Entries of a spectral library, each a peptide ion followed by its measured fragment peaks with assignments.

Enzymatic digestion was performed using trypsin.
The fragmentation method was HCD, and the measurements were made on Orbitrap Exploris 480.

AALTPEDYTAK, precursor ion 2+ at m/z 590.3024
mz[110.072]=7; mz[115.087]=11 <a2>; mz[120.082]=28; mz[129.103]=14 <y1-H2O>; mz[130.087]=4 <y1-NH3>
mz[136.077]=4 <immonium Y>; mz[143.082]=13 <b2>; mz[147.115]=8 <y1>; mz[152.109]=2; mz[157.135]=4 <int. AL-CO>
mz[159.077]=3; mz[171.113]=3 <int. TP-CO>; mz[173.130]=2; mz[175.121]=4; mz[185.131]=3 <int. AL>
mz[187.145]=5 <int. LT-CO>; mz[192.585]=2; mz[197.131]=3 <int. LT-H2O>; mz[199.110]=3 <int. TP>; mz[200.141]=3 <y2-H2O>
mz[201.125]=3 <y2-NH3>; mz[211.147]=7; mz[212.103]=3; mz[215.140]=16 <int. LT>; mz[218.153]=3 <y2>
mz[219.152]=8; mz[227.104]=3 <int. PE>; mz[256.167]=20 <b3>; mz[268.170]=4; mz[288.180]=3
mz[290.135]=3; mz[297.196]=3; mz[319.200]=3 <y3>; mz[339.202]=3 <b4-H2O>; mz[342.134]=6 <int. PED>
mz[357.216]=15 <b4>; mz[378.132]=3; mz[412.198]=34 <y7^2>; mz[412.257]=3; mz[443.301]=5
mz[453.722]=3 <y8-H2O^2>; mz[462.726]=8 <y8^2>; mz[482.265]=5 <y4>; mz[505.200]=4 <int. PEDY>; mz[510.266]=5 <y9-H2O^2>
mz[545.784]=4 <y10-H2O^2>; mz[581.304]=9 <precursor-H2O^2>; mz[588.239]=4; mz[597.295]=9 <y5>; mz[606.253]=4
mz[635.253]=5; mz[671.414]=5; mz[677.286]=6 <int. PEDYTA>; mz[679.305]=2; mz[691.370]=3
mz[720.290]=3; mz[720.802]=7; mz[721.301]=7; mz[721.793]=5; mz[726.345]=7 <y6>
mz[766.411]=2; mz[802.460]=6; mz[805.389]=4 <y7-H2O>; mz[823.389]=100 <y7>; mz[880.421]=3
mz[883.505]=3; mz[906.429]=3 <y8-H2O>; mz[917.457]=4; mz[924.438]=29 <y8>; mz[934.438]=4
mz[949.528]=3; mz[1037.529]=6 <y9>; mz[1072.552]=2
Certainty: 99%